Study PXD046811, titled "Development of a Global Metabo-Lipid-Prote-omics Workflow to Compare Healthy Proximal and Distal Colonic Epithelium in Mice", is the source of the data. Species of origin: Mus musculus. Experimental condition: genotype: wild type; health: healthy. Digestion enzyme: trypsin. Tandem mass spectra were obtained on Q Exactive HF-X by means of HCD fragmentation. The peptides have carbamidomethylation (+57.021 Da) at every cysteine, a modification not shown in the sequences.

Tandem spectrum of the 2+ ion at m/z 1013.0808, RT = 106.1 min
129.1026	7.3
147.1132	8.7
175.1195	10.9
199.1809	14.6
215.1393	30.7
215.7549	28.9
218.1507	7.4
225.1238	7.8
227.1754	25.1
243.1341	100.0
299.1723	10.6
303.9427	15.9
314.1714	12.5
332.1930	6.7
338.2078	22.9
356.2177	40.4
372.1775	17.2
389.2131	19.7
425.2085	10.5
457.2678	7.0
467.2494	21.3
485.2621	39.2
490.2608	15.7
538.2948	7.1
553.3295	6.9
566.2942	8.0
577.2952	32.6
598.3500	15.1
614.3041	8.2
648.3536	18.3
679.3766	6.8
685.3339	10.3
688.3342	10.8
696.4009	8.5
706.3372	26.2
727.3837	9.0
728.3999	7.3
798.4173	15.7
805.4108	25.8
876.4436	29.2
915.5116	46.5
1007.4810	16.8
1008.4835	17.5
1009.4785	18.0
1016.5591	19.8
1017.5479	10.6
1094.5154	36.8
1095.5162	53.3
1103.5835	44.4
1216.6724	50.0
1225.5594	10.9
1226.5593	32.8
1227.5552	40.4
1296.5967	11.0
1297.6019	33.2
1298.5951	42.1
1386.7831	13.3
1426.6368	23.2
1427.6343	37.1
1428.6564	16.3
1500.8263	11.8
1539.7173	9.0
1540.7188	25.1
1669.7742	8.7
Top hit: LIIGQNGILSTPAVSCIIR 99%
Molecular formula: C89H157N25O26S; Theoretical neutral mass: 2024.1452 Da; Precursor error: +0.9 ppm; Intensity explained: 20%; Bonds covered: 10 of 18; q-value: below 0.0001; Organism: Mus musculus; Precursor neutral mass: 2024.147 Da; Order not shown by the fragments: I3-Q5, P12-V14, S15-I18
Ion assignments: 1216.6724 is y11 | 915.5116 is y8 | 1103.5835 is y10 | 227.1754 is b2 | 1016.5591 is y9 | 648.3536 is y5 | 199.1809 is a2 | 1386.7831 is y13 | 1500.8263 is y14 | 175.1195 is y1 | 696.4009 is b7 | 679.3766 is b7-NH3
Another precursor seems to contribute: ELLELEAMSMAVESTGNAK, charge 2, m/z 1011.99; its peaks: 147.1132 is y1 | 218.1507 is y2 | 243.1341 is b2 | 332.1930 is y3 | 356.2177 is b3 | 389.2131 is y4 | 485.2621 is b4 | 490.2608 is y5 | 577.2952 is y6 | 598.3500 is b5 | 706.3372 is y7 | 805.4108 is y8 | 876.4436 is y9 | 1007.4810 is y10 | 1094.5154 is y11 | 1225.5594 is y12 | 1296.5967 is y13